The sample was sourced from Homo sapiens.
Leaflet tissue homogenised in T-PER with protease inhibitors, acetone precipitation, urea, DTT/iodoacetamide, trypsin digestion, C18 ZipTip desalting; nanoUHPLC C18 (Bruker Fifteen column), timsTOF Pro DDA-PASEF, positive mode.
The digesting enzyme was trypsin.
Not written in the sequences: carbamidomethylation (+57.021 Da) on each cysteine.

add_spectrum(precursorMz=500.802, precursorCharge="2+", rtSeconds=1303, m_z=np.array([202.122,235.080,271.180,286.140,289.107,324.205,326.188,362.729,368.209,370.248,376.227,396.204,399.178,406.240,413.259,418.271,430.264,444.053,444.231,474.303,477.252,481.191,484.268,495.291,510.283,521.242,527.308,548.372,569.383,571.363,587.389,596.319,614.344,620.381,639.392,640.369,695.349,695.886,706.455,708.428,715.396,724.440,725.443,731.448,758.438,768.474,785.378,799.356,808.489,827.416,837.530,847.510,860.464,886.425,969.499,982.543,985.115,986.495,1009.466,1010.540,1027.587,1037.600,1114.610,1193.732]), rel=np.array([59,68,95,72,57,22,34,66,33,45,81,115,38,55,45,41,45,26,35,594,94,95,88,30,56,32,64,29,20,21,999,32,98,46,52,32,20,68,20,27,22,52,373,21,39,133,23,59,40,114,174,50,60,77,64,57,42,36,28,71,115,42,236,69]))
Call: YLHLSVLR
Estimated probability: 0.98
Mods: none | Monoisotopic mass: 999.5866 Da | Intensity explained: 41% | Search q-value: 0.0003 | Species: Homo sapiens | Measured neutral mass: 999.589 Da | Stretches of unproven order: S5-R8
Annotated peaks: 271.180: y2-NH3, 362.729: y6++, 370.248: y3-NH3, 396.204: b3-H2O, 474.303: y4, 527.308: b4, 569.383: y5-H2O, 587.389: y5, 596.319: b5-H2O, 724.440: y6, 837.530: y7